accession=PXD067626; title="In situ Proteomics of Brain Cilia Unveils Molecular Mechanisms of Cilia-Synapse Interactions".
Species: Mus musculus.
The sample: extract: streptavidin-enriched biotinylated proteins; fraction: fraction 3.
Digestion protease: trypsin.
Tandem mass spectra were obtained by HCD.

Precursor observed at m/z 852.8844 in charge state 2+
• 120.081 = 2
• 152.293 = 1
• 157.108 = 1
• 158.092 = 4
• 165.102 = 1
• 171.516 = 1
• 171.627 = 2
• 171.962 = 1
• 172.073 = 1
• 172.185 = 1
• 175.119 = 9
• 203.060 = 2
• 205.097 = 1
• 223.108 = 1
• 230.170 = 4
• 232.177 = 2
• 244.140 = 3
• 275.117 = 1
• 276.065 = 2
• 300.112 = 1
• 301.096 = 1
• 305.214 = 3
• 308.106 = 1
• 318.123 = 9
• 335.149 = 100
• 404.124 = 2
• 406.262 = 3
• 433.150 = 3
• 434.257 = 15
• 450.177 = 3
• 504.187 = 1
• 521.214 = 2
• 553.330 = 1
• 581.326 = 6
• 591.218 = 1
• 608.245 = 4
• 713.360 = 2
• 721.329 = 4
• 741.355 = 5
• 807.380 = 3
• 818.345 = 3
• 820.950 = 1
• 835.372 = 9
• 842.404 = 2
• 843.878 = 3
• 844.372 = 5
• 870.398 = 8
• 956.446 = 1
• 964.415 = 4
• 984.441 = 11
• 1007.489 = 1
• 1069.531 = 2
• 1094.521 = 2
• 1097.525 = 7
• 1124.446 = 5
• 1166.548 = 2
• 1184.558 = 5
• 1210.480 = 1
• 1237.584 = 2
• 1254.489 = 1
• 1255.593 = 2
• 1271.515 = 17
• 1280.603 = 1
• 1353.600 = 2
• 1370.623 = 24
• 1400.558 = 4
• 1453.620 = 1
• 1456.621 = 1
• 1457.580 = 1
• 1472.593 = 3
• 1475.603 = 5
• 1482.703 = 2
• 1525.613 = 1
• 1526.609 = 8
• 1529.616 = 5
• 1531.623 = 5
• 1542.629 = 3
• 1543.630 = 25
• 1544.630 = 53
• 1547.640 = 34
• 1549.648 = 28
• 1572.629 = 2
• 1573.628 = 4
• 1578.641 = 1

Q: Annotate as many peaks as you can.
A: 175.119 (y1), 335.149 (y2), 450.177 (y3), 521.214 (y4), 608.245 (y5), 721.329 (y6), 835.372 (y7), 964.415 (y8), 1124.446 (y9), 1271.515 (y10), 434.257 (b1), 581.326 (b2), 741.355 (b3), 870.398 (b4), 984.441 (b5), 1097.525 (b6), 1184.558 (b7), 1255.593 (b8), 1370.623 (b9), 157.108 (y1-H2O), 158.092 (y1-NH3), 318.123 (y2-NH3), 433.150 (y3-NH3), 504.187 (y4-NH3), 591.218 (y5-NH3), 818.345 (y7-NH3), 1254.489 (y10-NH3), 1166.548 (b7-H2O), 1237.584 (b8-H2O), 1353.600 (b9-NH3), 406.262 (a1), 553.330 (a2), 713.360 (a3), 842.404 (a4), 956.446 (a5), 1069.531 (a6), 843.878 (prec-H2O(2+)), 844.372 (prec-NH3(2+)), 276.065 (internal-DC[+57.0215]), 308.106 (internal-FC[+57.0215]), 404.124 (internal-C[+57.0215]EN), 120.081 (F immonium), 305.214 (cleaved tag)

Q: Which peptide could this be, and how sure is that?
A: [+304.2071]-EFC[+57.0215]ENLSADC[+57.0215]R (confidence 99%)

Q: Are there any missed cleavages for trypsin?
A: Zero.

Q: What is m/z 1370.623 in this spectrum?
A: The annotation at m/z 1370.623 is b9, which stands for the first 9 residues (EFCENLSAD), charge 1+.

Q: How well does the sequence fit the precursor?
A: Computed m/z 852.8857, giving -1.5 ppm error.